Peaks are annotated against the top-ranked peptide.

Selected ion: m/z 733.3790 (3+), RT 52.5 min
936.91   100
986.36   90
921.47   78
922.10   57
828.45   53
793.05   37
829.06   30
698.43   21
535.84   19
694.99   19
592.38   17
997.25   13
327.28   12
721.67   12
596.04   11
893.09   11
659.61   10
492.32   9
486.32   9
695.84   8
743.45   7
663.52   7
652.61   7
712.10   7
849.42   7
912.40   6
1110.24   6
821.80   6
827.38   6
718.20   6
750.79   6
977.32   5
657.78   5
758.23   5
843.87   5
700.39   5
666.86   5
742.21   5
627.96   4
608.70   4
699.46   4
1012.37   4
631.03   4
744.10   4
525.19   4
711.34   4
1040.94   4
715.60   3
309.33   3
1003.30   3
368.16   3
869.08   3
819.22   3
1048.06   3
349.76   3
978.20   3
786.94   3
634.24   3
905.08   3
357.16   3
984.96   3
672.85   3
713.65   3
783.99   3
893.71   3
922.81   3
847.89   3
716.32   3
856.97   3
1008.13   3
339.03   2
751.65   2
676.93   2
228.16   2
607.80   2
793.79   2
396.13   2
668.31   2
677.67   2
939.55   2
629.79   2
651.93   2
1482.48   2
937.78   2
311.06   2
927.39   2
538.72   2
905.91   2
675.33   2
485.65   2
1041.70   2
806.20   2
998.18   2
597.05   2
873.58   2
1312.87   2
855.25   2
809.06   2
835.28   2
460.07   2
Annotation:
mz,ion
486.32,y4
698.43,y6
827.38,y7
492.32,y8 2+
535.84,y9 2+
592.38,y10 2+
627.96,y11 2+
663.52,y12 2+
743.45,y13 2+
793.05,y14 2+
828.45,y15 2+
893.09,y16 2+
596.04,y16 3+
921.47,y17 2+
357.16,b4
856.97,b17 2+
525.19,b6-H2O
699.46,y6 M+1
Likeliest peptide: EGGIGEAVC(cam)AAISREPDIVVR [almost certain, 99%]
Elemental formula: C92H156N28O32S
Error: -0.4 ppm
Intensity explained: 34%
Bond coverage: 13 of 20
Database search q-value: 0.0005
Protein match: Transketolase-like protein 2 (Tktl2, Q9D4D4)
Residues: 570-590
Taxon: Mus musculus
Order not fixed by the main ion series: E1-I4, P16-D17, I18-R21

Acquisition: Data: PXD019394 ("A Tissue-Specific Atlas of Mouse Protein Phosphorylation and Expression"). This sample is of Mus musculus origin. The sample: run type: fraction series; material: testis; extract: phosphopeptides, SCX-IMAC enrichment; fraction: 10. Proteins were subjected to digestion with trypsin. Fragment spectra were generated by CID and measured on LTQ Orbitrap. Low-resolution MS/MS; allow 0.5 m/z on fragment masses.